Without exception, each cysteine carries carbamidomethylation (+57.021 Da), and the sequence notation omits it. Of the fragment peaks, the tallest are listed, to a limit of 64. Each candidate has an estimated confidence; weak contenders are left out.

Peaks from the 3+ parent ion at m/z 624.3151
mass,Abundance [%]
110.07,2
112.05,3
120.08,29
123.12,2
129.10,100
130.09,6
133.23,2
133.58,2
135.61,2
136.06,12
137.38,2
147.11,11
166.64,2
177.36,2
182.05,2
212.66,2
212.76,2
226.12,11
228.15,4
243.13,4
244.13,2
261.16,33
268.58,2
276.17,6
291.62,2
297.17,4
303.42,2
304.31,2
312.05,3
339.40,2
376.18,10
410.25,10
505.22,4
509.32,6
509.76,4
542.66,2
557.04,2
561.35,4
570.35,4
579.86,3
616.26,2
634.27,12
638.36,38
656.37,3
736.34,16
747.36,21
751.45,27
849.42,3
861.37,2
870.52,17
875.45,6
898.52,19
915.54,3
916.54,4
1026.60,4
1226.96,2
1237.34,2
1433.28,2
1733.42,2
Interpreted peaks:
| m/z | ion |
|---|---|
| 147.11 | y1 +K |
| 261.16 | y2 +N |
| 376.18 | y3 +D |
| 505.22 | y4 +E |
| 634.27 | y5 +E |
| 747.36 | y6 +I |
| 875.45 | y7 +K |
| 228.15 | b2 +RA |
| 736.34 | b6 |
| 849.42 | b7 +L |
| 129.10 | y1-18 |
| 130.09 | y1-17 |
| 244.13 | y2-17 |
| 616.26 | y5-18 |
| 297.17 | b3-98 |
| 410.25 | b4-98 |
| 509.32 | b5-98 |
| 638.36 | b6-98 |
| 751.45 | b7-98 |
| 898.52 | b8-98 |
| 1026.60 | b9-98 |
| 570.35 | b10-98^2+ |
| 243.13 | internal EL |
| 276.17 | internal FK |
| 120.08 | immonium F |
Proposed peptide: RAS(ph)LVELFKIEEDNK (near certain)
PTMs: phosphorylation on S3 | Chemical formula: C79H132N21O29P | Measured neutral mass: 1869.923 Da | Stretches of unproven order: R1-A2, S3-E6

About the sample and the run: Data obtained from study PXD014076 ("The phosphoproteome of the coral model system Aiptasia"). The material is from Exaiptasia diaphana. Experimental condition: material: whole anemones; extract: TiO2 phosphopeptide enrichment after high pH fractionation. Digested with trypsin. Note that fragments of known charge are reported as if singly charged.